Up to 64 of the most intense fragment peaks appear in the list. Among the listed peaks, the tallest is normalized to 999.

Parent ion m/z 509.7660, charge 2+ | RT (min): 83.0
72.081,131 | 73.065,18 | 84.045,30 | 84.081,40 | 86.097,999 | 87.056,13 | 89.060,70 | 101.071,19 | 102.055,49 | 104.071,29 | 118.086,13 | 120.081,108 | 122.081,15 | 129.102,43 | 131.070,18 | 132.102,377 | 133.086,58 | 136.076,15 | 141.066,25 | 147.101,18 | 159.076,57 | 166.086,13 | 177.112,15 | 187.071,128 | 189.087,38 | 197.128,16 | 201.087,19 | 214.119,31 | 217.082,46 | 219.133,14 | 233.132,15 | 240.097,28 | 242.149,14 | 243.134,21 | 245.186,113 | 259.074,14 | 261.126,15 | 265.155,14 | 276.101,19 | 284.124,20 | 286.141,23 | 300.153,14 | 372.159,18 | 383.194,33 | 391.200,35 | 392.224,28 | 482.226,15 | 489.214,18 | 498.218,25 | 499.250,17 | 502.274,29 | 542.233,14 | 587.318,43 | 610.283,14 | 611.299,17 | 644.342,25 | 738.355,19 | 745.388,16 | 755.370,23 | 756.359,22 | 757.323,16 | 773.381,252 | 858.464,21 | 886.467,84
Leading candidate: GEVNVQM[+15.9949]LI (prob. 99%)
PTMs: oxidation on M7; Chemical formula: C43H75N11O15S; Calculated mass: 1017.5165 Da; Precursor mass error: +0.9 ppm; Matched intensity: 60%; Bond coverage: 6 of 8; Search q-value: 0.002; Source protein: E3 ubiquitin-protein ligase UBR5 (UBR5, O95071); Observed mass: 1017.517 Da
Interpreted peaks:
- 72.08: immonium V
- 84.05: immonium E-H2O
- 86.10: immonium L/I
- 87.06: immonium N
- 101.07: immonium Q
- 102.06: immonium E
- 132.10: y1+
- 159.08: a2+
- 187.07: b2+
- 214.12: internal VN
- 233.13: internal M[+15.9949]L-CO
- 245.19: y2+
- 261.13: internal M[+15.9949]L
- 276.10: internal QM[+15.9949]
- 286.14: b3+
- 392.22: y3+
- 482.23: b5-NH3+
- 489.21: internal NVQM[+15.9949]
- 499.25: b5+
- 610.28: b6-NH3+
- 757.32: b7-NH3+

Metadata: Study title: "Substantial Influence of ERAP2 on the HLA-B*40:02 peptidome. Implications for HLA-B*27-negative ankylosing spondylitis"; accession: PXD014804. Sample organism: Homo sapiens. Experimental condition: strain: HMy2.C1R transfected with HLA-B*40:02; material: B lymphoblastoid cells; extract: HLA class I-bound peptides (W6/32 immunoaffinity, acid elution). There was no protease digestion in this experiment. The measurements used Q Exactive as the mass spectrometer and HCD for fragmentation.